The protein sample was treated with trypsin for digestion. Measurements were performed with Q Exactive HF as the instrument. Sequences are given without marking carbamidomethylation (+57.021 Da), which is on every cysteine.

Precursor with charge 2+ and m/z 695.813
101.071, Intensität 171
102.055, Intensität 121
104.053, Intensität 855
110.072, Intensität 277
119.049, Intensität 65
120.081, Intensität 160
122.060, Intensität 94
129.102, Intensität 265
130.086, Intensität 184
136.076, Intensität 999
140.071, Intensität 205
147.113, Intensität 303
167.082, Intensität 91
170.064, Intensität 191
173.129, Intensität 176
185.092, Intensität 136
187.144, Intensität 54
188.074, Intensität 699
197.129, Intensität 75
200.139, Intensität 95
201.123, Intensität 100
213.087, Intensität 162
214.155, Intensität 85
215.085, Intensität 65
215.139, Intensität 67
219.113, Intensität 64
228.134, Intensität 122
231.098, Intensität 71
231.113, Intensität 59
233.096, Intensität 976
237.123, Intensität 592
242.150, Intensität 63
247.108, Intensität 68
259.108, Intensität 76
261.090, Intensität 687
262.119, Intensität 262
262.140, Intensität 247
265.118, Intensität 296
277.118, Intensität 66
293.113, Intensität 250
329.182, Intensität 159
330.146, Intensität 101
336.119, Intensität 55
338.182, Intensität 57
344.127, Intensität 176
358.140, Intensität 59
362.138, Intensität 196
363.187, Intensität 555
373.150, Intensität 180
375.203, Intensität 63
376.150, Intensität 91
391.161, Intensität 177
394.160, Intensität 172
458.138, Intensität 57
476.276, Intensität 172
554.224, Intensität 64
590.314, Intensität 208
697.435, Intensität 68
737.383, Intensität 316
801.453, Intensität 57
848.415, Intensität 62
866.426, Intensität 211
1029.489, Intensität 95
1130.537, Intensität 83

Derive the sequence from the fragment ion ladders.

Since the precursor at m/z 695.813 has charge 2+, its neutral mass is 1389.611 Da.

From the C-terminus, the y series, with water plus one proton (19.018) as its origin:
y1 147.113: +128.095 = K
y2 262.140: +115.027 = D
y3 363.187: +101.047 = T
y4 476.276: +113.089 = L/I
y5 590.314: +114.038 = N
y6 737.383: +147.069 = F
y7 866.426: +129.043 = E
y8 1029.489: +163.063 = Y
y9 1130.537: +101.048 = T
Last y ion to MH+: 260.08 = a gap consistent with E + M

The b series is read from the N-terminus and starts from a proton (1.007):
b2 261.090: +260.083 = a gap consistent with E + M
b3 362.138: +101.048 = T

Partial sequence: [260.083 Da]TYEFNLTDK. Each L may be isoleucine.

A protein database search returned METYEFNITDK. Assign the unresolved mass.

- ME: calculated 260.083, observed 260.083
Its calculated mass is 1389.612 Da, and the precursor gives 1389.611.

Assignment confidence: 99%
What each peak is: imm E (102.06), imm M (104.05), imm F (120.08), y1-18 (129.10), y1-17 (130.09), imm Y (136.08), y1 (147.11), IT-28 internal (187.14), IT-18 internal (197.13), NI-28 internal (200.14), ET-18 internal (213.09), IT internal (215.14), NI internal (228.13), ET internal (231.10), a2 (233.10), TY-28 internal (237.12), TY-18 internal (247.11), EF-18 internal (259.11), b2 (261.09), FN internal (262.12), y2 (262.14), TY internal (265.12), EF internal (277.12), YE internal (293.11), NIT internal (329.18), b3-18 (344.13), b3 (362.14), y3 (363.19), EFN-18 internal (373.15), FNI internal (375.20), ETY-18 internal (376.15), EFN internal (391.16), ETY internal (394.16), y4 (476.28), YEFN internal (554.22), y5 (590.31), y6 (737.38), y7-18 (848.42), y7 (866.43), y8 (1029.49), y9 (1130.54)